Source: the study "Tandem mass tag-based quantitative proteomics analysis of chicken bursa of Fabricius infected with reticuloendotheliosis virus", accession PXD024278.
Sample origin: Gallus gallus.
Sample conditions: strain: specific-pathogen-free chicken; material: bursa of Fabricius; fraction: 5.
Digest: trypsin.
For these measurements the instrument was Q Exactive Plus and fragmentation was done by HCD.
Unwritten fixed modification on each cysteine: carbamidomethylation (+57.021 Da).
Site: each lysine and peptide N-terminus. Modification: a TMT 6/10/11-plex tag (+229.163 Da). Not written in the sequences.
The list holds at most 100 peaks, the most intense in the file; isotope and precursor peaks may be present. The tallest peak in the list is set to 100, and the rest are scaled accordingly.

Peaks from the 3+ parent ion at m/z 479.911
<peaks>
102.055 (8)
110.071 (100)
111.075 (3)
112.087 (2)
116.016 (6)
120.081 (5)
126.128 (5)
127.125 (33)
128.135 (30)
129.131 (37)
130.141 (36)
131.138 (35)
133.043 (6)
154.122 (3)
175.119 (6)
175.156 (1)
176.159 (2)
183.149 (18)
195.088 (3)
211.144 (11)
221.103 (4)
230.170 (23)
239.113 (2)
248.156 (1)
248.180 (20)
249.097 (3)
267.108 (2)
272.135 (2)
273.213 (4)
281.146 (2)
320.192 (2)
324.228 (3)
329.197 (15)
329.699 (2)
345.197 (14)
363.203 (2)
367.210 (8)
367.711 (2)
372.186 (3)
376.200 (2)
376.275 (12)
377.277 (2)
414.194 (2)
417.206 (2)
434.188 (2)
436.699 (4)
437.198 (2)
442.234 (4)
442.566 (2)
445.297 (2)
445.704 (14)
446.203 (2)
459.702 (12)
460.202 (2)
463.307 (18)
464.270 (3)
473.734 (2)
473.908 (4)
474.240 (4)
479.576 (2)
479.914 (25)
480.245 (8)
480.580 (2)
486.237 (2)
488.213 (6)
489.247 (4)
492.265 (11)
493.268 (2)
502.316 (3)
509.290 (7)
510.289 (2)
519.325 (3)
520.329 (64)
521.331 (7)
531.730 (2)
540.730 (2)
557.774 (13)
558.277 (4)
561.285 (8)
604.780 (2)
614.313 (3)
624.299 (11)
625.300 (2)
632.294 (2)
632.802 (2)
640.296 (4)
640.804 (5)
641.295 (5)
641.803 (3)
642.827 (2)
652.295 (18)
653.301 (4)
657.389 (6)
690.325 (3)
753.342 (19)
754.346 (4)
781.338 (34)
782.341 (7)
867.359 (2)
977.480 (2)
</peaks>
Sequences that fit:
  DFCEHGSK (0.99)
Modified residues: only the fixed ones; Bonds covered: 7 of 7; Source protein: E3 ubiquitin-protein ligase (HECTD1, A0A8V0XV28); Location: 1927-1934; Precursor neutral mass: 1436.711 Da
Fragment annotation:
- 376.275: y1
- 463.307: y2
- 520.329: y3
- 657.389: y4
- 329.197: y4^2
- 473.734: y6^2
- 345.197: b1
- 492.265: b2
- 652.295: b3
- 781.338: b4
- 459.702: b5^2
- 488.213: b6^2
- 531.730: b7^2
- 445.297: y2-H2O
- 502.316: y3-H2O
- 320.192: y4-H2O^2
- 464.270: a2
- 624.299: a3
- 753.342: a4
- 473.908: precursor-H2O^3
- 479.914: precursor^3
- 195.088: HG internal
- 239.113: EH-CO internal
- 249.097: EH-H2O internal
- 267.108: EH internal
- 102.055: E immonium
- 110.071: H immonium
- 120.081: F immonium
- 133.043: C(cam) immonium
- 230.170: whole tag
- 126.128: reporter ion
- 127.125: reporter ion
- 128.135: reporter ion
- 129.131: reporter ion
- 130.141: reporter ion
- 131.138: reporter ion
- 111.075: H immonium iso1
- 329.699: y4^2 iso1
- 377.277: y1 iso1
- 460.202: b5^2 iso1
- 474.240: precursor-H2O^3 iso1
- 480.245: precursor^3 iso1
- 480.580: precursor^3 iso2
- 493.268: b2 iso1
- 521.331: y3 iso1
- 625.300: a3 iso1
- 653.301: b3 iso1
- 754.346: a4 iso1
- 782.341: b4 iso1